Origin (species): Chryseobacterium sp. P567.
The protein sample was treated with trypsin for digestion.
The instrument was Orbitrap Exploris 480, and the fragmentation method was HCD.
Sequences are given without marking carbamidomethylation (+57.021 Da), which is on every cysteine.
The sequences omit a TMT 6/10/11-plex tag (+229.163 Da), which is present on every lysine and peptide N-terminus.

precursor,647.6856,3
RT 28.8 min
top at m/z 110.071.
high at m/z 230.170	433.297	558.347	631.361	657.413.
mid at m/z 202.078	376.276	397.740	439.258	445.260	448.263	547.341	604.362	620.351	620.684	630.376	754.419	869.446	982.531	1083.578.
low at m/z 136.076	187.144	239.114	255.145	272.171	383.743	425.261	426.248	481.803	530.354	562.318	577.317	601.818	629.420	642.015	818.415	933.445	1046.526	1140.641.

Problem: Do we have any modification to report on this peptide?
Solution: Yes, report deamidation on N8 and oxidation on M12.

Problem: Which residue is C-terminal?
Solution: Arginine [R].

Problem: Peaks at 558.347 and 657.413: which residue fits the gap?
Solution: The separation is 99.066, consistent with valine (V) at residue mass 99.068.

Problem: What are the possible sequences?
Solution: SQLVHTLN[Deamidated]GSAM[Oxidation]ALPR (very strong)

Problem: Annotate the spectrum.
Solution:
272.171: y(2)
818.415: y(8)
933.445: y(9)
1046.526: y(10)
445.260: b(2)
558.347: b(3)
657.413: b(4)
397.740: b(5)^2
448.263: b(6)^2
562.318: b(8)^2
255.145: y(2)-NH3
754.419: y(8)-CH4SO
869.446: y(9)-CH4SO
982.531: y(10)-CH4SO
1083.578: y(11)-CH4SO
530.354: a(3)
629.420: a(4)
642.015: p-NH3^3
239.114: HT internal
110.071: imm H
230.170: whole tag

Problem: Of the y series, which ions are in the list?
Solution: y2, y8, y9 and y10.